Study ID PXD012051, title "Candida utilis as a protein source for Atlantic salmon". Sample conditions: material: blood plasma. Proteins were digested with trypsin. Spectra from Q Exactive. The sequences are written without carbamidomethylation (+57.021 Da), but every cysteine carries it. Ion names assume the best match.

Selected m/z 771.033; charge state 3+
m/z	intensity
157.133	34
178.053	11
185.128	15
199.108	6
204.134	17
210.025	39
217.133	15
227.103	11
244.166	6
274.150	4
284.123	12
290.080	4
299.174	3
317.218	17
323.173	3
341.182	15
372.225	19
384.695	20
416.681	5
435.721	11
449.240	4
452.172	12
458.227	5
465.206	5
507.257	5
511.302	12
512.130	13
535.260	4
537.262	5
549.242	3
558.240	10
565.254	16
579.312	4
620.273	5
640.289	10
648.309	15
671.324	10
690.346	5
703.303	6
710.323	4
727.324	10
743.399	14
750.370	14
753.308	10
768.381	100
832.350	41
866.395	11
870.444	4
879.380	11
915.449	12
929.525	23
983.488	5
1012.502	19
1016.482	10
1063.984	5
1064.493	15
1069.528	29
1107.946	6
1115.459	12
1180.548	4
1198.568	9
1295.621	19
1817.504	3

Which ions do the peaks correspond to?
768.381,y(7)
157.133,a(2)
1069.528,y(10)
384.695,y(7)++
1295.621,y(12)
1012.502,y(9)
317.218,y(3)
204.134,y(2)
565.254,internal PCGHL
648.309,y(12)++
185.128,b(2)
341.182,internal PDK
452.172,internal PCGH
511.302,y(5)
284.123,internal APD
915.449,y(8)
227.103,internal EP
671.324,y(6)
1198.568,y(11)
703.303,internal PDKTTC
199.108,internal EP-CO
1063.984,y(19)++
458.227,y(8)++
535.260,y(10)++
290.080,internal CE
1180.548,y(11)-H2O

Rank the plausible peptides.
1. LAPDKTTCEPEGPFPCGHLGK	confident

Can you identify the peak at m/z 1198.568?
For m/z 1198.568, the assignment is y(11): the last 11 residues (EGPFPCGHLGK), charge 1+.

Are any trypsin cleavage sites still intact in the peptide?
1: after K5.

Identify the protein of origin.
Coagulation factor IX (f9b, A0A1S3RIB5), residues 159 to 179.

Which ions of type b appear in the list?
b2.